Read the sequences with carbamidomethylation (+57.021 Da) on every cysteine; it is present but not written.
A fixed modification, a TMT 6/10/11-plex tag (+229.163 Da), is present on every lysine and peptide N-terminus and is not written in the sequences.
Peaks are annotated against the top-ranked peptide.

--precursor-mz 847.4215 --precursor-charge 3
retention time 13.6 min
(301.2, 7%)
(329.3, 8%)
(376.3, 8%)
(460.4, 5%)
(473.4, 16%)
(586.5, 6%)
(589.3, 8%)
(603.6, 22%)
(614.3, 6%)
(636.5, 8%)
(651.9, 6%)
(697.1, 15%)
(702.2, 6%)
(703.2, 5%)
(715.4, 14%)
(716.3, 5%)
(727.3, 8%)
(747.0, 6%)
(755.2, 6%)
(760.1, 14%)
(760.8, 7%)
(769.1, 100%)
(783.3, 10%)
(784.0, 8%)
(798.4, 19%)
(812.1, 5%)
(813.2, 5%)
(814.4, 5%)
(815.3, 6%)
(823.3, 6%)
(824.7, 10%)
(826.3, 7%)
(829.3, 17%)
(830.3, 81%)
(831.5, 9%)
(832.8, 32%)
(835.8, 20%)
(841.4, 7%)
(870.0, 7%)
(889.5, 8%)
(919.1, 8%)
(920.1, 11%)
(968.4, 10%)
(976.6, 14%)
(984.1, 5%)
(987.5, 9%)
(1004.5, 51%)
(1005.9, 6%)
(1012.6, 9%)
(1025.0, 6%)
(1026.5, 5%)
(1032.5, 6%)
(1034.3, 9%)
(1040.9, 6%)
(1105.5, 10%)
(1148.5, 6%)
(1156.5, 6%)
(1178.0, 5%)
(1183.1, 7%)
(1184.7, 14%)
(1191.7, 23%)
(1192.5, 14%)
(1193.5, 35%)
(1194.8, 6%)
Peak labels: no assignments
Peptide: no confident match
Precursor neutral mass: 2539.243 Da

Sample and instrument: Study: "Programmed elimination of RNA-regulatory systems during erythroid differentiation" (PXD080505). Organisms in this study: Homo sapiens and Mus musculus. Experimental condition: material: sorted blood reticulocytes; method: TMT multiplexed, SPS-MS3 with FAIMS; fraction: BPRP fraction 04. Digestion: trypsin. MS/MS fragmentation: CID. Fragment tolerance: 0.5 m/z.